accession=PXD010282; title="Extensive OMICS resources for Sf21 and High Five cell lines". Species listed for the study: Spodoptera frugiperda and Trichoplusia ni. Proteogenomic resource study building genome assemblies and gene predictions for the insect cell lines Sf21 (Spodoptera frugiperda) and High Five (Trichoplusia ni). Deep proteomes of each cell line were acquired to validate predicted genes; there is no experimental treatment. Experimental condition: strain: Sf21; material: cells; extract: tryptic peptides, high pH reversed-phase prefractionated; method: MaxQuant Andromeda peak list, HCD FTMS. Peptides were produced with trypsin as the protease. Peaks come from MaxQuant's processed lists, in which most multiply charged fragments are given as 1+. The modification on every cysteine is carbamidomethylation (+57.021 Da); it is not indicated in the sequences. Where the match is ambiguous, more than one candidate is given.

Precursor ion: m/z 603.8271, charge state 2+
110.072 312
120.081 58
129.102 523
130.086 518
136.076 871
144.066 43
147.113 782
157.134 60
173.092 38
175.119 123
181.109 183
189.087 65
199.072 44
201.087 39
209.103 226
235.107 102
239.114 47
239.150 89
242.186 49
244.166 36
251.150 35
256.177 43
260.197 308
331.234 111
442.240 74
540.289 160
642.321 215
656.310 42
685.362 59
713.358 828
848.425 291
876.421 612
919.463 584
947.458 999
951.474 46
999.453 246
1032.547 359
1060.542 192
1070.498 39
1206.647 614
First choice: VRGEAEAYAIK
Probability correct: 99%
Molecular formula: C53H87N15O17
Calculated mass: 1205.6404 Da
Error: -0.7 ppm
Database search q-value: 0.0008
Order not fixed by the main ion series: V1-R2, G3-E4, A5-E6
Assigned peaks: 129.102 y1-H2O | 130.086 y1-NH3 | 136.076 imm(Y) | 147.113 y1 | 173.092 EA-CO internal | 201.087 EA internal | 235.107 AY internal | 239.150 b2-NH3 | 242.186 y2-H2O | 256.177 b2 | 260.197 y2 | 331.234 y3 | 442.240 b4 | 642.321 b6 | 685.362 a7 | 713.358 b7 | 848.425 a8 | 876.421 b8 | 919.463 a9 | 947.458 b9 | 951.474 y9 | 1032.547 a10 | 1060.542 b10 | 1206.647 p